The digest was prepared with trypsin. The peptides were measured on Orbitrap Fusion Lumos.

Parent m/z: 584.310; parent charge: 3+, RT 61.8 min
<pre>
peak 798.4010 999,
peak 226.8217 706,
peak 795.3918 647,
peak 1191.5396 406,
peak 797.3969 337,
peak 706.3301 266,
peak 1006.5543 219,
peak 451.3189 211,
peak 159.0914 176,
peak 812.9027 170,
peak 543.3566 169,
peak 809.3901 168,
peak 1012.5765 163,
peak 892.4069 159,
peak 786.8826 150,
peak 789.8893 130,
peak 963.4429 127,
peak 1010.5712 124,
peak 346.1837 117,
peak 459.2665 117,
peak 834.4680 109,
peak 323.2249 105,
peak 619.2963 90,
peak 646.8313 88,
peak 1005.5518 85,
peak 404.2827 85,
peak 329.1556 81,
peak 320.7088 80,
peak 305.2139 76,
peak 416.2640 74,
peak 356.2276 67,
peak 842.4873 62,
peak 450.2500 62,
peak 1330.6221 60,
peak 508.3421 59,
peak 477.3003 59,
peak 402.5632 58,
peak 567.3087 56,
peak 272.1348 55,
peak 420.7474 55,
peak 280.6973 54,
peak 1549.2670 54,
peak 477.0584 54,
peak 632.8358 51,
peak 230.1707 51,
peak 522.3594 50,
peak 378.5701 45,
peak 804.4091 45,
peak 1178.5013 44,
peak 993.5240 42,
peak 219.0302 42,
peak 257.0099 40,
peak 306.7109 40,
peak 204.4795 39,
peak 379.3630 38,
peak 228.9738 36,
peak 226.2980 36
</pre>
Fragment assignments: [(159.0914, "imm W"), (272.1348, "y3-NH3"), (280.6973, "b2(2+)"), (305.2139, "whole tag"), (320.7088, "b3-NH3(2+)"), (329.1556, "y4-NH3"), (346.1837, "y4"), (404.2827, "b1"), (459.2665, "y5"), (543.3566, "b2-NH3"), (619.2963, "y6"), (646.8313, "b8(2+)"), (706.3301, "y7"), (842.4873, "b5-NH3"), (892.4069, "y8"), (963.4429, "y9"), (1191.5396, "y11"), (1330.6221, "y12-NH3")]
Interpretation: [TMTpro]-VRPMAWSC[Carbamidomethyl]LGGGR (99%)
Calculated monoisotopic mass: 1749.9092 Da
Matched intensity: 29%
Bonds covered: 8 of 12
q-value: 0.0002
Order not fixed by the main ion series: P3-M4, G10-R13